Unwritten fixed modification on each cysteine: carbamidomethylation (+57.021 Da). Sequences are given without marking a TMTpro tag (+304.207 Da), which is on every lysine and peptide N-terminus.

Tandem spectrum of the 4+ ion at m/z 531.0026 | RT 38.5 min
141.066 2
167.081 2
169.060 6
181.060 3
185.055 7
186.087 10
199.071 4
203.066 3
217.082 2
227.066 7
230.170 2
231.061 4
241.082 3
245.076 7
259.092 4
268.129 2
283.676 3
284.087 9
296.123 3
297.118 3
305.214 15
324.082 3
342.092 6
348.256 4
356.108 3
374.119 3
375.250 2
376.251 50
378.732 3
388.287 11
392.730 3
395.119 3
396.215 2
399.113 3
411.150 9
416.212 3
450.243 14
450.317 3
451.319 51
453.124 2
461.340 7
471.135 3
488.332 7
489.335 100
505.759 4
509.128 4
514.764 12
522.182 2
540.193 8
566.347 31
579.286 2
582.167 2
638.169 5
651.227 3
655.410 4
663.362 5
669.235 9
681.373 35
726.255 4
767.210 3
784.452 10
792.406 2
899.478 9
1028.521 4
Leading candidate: ALPS(+79.97)EDEEGQDDK
Confidence: firm, 99%
Elemental formula: C73[13C]14H140N17[15N]4O37P
Monoisotopic mass: 2119.9808 Da
Matched intensity: 70%
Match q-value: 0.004
Source protein: Nesprin-1 (SYNE1, Q8NF91)
Species: Homo sapiens
Measured neutral mass: 2119.981 Da
Order taken from the database: P3-Q10
Peak annotations:
489.335	b2
451.319	y1
376.251	b1
681.373	y3
566.347	y2
305.214	whole tag
784.452	b5-H3PO4
186.087	int(GQ)
899.478	b6-H3PO4
227.066	int(ED-H2O)
245.076	int(ED)
461.340	a2
663.362	y3-H2O
638.169	int(PS(+79.97)EDE)
348.256	a1
509.128	int(PS(+79.97)ED)
259.092	int(EE)
655.410	b4-H3PO4
1028.521	b7-H3PO4
231.061	int(DD)
283.676	y2^2
241.082	int(EE-H2O)
203.066	int(DD-CO)
374.119	int(EDE)
356.108	int(EDE-H2O)
767.210	int(PS(+79.97)EDEE)
792.406	y4-NH3
396.215	y4-H2O^2
217.082	int(ED-CO)

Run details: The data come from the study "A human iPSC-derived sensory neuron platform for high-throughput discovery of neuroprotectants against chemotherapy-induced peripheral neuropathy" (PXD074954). The sample analysed here came from Homo sapiens. Recorded for this sample: run type: fraction series; extract: Fe-NTA phosphopeptide enrichment; fraction: 7. Proteolysis was carried out with trypsin. Spectra were recorded on Orbitrap Ascend using HCD fragmentation.